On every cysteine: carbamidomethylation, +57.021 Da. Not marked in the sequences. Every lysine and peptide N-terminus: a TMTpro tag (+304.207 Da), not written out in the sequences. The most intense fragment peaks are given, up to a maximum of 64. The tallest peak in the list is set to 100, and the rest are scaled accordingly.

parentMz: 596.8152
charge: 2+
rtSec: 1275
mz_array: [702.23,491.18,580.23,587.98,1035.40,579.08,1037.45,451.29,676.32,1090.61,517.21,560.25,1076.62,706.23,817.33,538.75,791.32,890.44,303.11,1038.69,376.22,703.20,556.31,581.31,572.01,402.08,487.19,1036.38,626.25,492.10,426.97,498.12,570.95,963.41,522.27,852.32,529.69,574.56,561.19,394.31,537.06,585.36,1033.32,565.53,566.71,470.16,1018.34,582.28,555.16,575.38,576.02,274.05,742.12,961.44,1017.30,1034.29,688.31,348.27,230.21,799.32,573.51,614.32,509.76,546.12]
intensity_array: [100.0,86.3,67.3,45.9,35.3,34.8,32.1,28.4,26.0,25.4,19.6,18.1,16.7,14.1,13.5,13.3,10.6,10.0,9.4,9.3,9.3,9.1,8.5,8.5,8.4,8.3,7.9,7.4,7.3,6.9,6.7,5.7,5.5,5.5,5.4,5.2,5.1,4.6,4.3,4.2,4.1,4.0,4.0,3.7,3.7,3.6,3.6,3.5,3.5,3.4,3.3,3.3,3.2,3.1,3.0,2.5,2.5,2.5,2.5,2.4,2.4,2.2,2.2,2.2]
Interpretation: AN[Deamidated]SQPSAGR, 99%
Modified residues: deamidation on N2
Theoretical neutral mass: 1191.6169 Da
Matched intensity: 42%
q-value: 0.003
Source protein: Replication protein A 32 kDa subunit (RPA2, P15927)
Observed mass: 1191.616 Da
Ions assigned: 702.23 is y7, 491.18 is b2, 587.98 is prec-H2O 2+, 560.25 is b3-H2O, 706.23 is b4, 817.33 is y8, 890.44 is b6, 303.11 is y3, 376.22 is b1, 703.20 is y7 isotope, 487.19 is y5, 492.10 is b2 isotope, 470.16 is y5-NH3, 1018.34 is b8, 961.44 is b7, 688.31 is b4-H2O, 348.27 is a1, 799.32 is y8-H2O

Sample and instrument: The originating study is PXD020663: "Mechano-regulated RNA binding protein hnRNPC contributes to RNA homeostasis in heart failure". The sample derives from Homo sapiens. Proteolysis: trypsin. Fragmentation by CID; spectra measured on Orbitrap Fusion Lumos. Low-resolution MS/MS; allow 0.5 m/z on fragment masses.